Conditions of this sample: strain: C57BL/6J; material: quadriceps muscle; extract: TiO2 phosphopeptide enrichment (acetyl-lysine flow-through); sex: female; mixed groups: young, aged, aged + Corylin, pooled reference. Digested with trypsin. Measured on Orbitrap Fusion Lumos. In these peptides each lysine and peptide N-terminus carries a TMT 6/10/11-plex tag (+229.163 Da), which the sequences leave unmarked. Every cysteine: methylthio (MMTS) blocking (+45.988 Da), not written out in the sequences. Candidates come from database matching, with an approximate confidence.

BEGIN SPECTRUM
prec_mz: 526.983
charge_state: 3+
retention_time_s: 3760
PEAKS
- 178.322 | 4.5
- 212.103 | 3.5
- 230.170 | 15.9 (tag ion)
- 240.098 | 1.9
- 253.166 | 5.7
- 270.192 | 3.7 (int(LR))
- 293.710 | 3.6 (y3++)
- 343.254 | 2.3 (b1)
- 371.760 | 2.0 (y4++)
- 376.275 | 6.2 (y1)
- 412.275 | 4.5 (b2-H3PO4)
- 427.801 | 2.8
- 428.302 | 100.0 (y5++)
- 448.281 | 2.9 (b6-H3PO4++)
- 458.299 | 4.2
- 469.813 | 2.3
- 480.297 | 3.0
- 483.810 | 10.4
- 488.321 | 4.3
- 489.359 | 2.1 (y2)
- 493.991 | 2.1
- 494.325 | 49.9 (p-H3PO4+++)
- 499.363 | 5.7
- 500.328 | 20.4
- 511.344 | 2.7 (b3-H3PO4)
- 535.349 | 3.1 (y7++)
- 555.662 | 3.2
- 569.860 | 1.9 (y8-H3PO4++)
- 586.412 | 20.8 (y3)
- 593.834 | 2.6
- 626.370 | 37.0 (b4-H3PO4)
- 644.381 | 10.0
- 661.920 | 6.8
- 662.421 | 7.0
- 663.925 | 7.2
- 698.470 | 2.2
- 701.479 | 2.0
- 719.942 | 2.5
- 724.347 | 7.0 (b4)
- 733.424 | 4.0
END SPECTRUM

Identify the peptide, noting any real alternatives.
LS(ph)VDLRPLK - confident

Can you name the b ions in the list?
b1 and b4.

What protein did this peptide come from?
Myosin-binding protein C, slow-type (Mybpc1, A0A571BEN1), residues 413 to 421.

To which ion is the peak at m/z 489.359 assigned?
m/z 489.359: y2, the last 2 residues (LK), charge 1+.